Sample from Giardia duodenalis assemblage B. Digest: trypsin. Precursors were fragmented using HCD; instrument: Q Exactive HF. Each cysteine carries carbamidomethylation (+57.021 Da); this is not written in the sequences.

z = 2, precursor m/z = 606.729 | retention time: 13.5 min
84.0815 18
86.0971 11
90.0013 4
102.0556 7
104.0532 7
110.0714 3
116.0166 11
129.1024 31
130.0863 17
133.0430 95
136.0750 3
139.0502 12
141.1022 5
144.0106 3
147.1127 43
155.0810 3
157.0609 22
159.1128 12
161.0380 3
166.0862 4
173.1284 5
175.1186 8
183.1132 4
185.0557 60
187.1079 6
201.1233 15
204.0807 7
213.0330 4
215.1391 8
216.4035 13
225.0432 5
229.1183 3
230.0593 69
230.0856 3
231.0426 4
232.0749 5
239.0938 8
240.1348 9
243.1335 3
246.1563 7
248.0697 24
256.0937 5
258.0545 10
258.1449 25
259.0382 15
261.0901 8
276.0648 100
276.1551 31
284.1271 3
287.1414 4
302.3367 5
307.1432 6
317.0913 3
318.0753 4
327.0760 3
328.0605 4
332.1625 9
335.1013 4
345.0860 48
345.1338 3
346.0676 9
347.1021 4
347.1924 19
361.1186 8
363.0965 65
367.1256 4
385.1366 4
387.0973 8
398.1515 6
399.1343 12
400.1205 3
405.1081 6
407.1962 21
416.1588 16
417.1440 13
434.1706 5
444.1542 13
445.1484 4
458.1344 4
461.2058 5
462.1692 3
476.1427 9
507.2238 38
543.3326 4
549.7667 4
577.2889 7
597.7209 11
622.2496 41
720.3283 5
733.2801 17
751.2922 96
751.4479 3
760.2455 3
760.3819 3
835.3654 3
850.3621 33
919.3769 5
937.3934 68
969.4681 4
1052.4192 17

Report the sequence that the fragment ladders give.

Neutral precursor mass: 1211.443 Da, from m/z 606.729 at charge 2+.

y ladder from the C-terminus, baseline water + proton = 19.018:
y1 147.1127: +128.0949 = K
y2 276.1551: +129.0424 = E
y3 347.1924: +71.0373 = A
y4 507.2238: +160.0314 = C(+57.02)
y5 622.2496: +115.0258 = D
y6 751.2922: +129.0426 = E
y7 850.3621: +99.0699 = V
y8 937.3934: +87.0313 = S
y9 1052.4192: +115.0258 = D
Taking the last y ion from MH+ leaves 160.03 = C(+57.02)

Start at 1.007 (a proton) and follow the b series from the N-terminus:
b2 276.0648: +275.0575 = maybe C(+57.02) + D; order not shown
b3 363.0965: +87.0317 = S
b4 462.1692: +99.0727 = V

Peptide match CDSVEDCAEK; calc. mass 1211.443 Da.

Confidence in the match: 99%
Annotated peaks: 147.1127 is y1, 276.1551 is y2, 347.1924 is y3, 507.2238 is y4, 622.2496 is y5, 751.2922 is y6, 850.3621 is y7, 937.3934 is y8, 1052.4192 is y9, 276.0648 is b2, 363.0965 is b3, 462.1692 is b4, 129.1024 is y1-H2O, 130.0863 is y1-NH3, 258.1449 is y2-H2O, 733.2801 is y6-H2O, 919.3769 is y8-H2O, 258.0545 is b2-H2O, 345.0860 is b3-H2O, 444.1542 is b4-H2O, 133.0430 is a1, 248.0697 is a2, 335.1013 is a3, 434.1706 is a4, 597.7209 is parent-H2O++, 159.1128 is int SV-CO, 187.1079 is int SV, 201.1233 is int VE-CO, 204.0807 is int CA-CO, 229.1183 is int VE, 232.0749 is int CA, 347.1021 is int DCA, 361.1186 is int CAE, 387.0973 is int EDC-H2O, 405.1081 is int EDC, 476.1427 is int EDCA, 84.0815 is imm. K-NH3, 102.0556 is imm. E